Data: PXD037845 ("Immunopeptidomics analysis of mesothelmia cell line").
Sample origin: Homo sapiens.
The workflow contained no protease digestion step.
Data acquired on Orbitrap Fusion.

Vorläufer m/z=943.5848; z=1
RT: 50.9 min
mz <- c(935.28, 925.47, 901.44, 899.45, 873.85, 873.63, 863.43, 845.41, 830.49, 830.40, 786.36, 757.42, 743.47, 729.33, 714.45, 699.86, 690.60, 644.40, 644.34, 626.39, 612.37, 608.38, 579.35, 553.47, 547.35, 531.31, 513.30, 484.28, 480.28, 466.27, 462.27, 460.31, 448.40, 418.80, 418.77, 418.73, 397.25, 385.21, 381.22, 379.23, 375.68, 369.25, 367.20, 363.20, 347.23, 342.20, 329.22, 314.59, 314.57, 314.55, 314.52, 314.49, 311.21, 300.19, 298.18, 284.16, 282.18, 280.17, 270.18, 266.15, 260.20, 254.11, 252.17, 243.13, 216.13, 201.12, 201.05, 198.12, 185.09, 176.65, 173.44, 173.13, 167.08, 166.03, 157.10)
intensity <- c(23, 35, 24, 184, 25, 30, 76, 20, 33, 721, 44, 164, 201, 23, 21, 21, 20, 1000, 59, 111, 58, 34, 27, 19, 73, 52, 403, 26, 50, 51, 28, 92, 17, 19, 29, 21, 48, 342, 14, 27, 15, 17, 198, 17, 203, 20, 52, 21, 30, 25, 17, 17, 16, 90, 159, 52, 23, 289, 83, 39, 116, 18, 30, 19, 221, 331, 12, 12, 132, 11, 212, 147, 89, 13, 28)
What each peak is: [(173.13, "a2"), (201.12, "b2"), (260.20, "y2"), (266.15, "internal VPS-H2O"), (280.17, "internal PSI-H2O"), (284.16, "internal VPS"), (298.18, "internal PSI"), (300.19, "b3"), (329.22, "y3-H2O"), (347.23, "y3"), (369.25, "a4"), (379.23, "b4-H2O"), (385.21, "internal PSIS"), (397.25, "b4"), (460.31, "y4"), (466.27, "b5-H2O"), (484.28, "b5"), (513.30, "internal PSISK"), (547.35, "y5"), (579.35, "b6-H2O"), (626.39, "y6-H2O"), (644.40, "y6"), (743.47, "y7")]
Possible peptides: {"TVVPSISKL": 0.99}
Monoisotopic mass: 942.5750 Da; Precursor mass error: +2.7 ppm; Intensity explained: 55%; Protein match: Integrator complex subunit 1 (INTS1, Q8N201); Position in protein: 595-603; Protein's organism: Homo sapiens; Precursor neutral mass: 942.578 Da; Residues whose order the peaks leave open: T1-V2, K8-L9